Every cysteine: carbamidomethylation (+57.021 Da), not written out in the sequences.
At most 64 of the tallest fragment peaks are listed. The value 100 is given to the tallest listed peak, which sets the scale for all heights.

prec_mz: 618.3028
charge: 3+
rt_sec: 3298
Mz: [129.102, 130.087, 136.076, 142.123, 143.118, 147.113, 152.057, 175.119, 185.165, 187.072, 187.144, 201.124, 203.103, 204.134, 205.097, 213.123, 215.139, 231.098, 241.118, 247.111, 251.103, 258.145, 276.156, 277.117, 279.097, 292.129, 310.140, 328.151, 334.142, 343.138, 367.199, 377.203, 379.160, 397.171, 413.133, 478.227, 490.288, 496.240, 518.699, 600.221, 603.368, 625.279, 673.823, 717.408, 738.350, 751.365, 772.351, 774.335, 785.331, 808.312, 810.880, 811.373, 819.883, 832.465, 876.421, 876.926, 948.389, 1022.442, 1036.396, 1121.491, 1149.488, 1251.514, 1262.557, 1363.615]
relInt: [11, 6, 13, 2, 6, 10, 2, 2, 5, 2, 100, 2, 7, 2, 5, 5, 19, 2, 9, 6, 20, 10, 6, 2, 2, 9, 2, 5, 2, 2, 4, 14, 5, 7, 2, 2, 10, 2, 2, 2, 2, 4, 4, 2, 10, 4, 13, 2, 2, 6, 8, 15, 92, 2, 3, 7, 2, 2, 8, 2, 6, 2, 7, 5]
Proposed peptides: {"TLYERDEDNNLLTEK": 0.99}
Modified residues: none
Theoretical neutral mass: 1851.8850 Da
Precursor mass error: +0.8 ppm
Intensity explained: 65%
From protein: SPARC (SPARC, P09486)
Organism: Homo sapiens
Residues whose order the peaks leave open: R5-D8
Matched peaks: 147.113 [y1] | 276.156 [y2] | 377.203 [y3] | 490.288 [y4] | 603.368 [y5] | 717.408 [y6] | 673.823 [y11^2] | 738.350 [y12^2] | 819.883 [y13^2] | 876.421 [y14^2] | 215.139 [b2] | 1022.442 [b8] | 1363.615 [b11] | 129.102 [y1-H2O] | 130.087 [y1-NH3] | 258.145 [y2-H2O] | 810.880 [y13-H2O^2] | 811.373 [y13-NH3^2] | 187.144 [a2] | 203.103 [internal-TE-CO] | 231.098 [internal-TE] | 136.076 [immonium Y]

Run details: organism=Homo sapiens. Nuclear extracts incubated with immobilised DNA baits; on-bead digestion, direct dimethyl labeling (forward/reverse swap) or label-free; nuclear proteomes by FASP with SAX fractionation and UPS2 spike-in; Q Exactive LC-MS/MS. The sample: material: peripheral blood mononuclear cell nuclear extract; treatment: none (nuclear proteome); extract: nuclear extract, FASP digest; method: label-free, SAX fractionation; fraction: SAX pH 3. The fragmentation method was HCD.